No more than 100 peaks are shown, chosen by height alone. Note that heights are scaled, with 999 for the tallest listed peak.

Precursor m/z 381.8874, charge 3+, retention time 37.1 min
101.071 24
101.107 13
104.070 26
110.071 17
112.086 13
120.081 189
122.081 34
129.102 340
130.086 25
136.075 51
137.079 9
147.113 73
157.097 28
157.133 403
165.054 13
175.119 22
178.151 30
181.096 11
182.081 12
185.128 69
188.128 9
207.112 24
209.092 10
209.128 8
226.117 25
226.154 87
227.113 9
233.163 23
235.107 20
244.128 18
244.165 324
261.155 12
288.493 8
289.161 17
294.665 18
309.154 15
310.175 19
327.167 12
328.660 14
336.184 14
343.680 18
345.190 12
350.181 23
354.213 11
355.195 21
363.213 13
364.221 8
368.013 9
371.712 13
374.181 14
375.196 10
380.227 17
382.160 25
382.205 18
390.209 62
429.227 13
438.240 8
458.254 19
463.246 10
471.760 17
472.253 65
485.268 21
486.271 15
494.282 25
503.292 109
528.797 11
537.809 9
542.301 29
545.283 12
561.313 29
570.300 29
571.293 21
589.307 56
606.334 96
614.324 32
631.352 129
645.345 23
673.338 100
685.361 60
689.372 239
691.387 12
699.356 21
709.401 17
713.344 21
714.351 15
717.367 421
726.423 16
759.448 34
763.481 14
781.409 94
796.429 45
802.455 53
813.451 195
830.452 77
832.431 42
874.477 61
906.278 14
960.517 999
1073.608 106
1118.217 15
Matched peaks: 129.102 -> a2, 631.352 -> y5, 503.292 -> y4, 390.209 -> y3, 874.477 -> y7, 759.448 -> y6, 614.324 -> y5-17, 157.097 -> b2, 494.282 -> y8^2+, 101.071 -> imm Q, 175.119 -> y1, 485.268 -> b9^2+, 289.161 -> y2, 380.227 -> y6^2+, 101.107 -> imm K, 371.712 -> y6-17^2+, 112.086 -> imm R-17, 429.227 -> y7-17^2+
Putative peptide: GVLDKQITNR
Probability: 0.99
Elemental formula: C48H86N16O16
Intensity explained: 17%
Source protein: Outer kinetochore KNL1 complex subunit KNL1 (KNL1, Q8NG31)
Species: Homo sapiens
Neutral mass: 1142.640 Da
Order not fixed by the main ion series: G1-V2

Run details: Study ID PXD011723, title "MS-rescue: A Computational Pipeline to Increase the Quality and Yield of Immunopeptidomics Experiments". Derived from Homo sapiens. Measurement was carried out with no protease digestion. Acquisition was done on Orbitrap Fusion Lumos.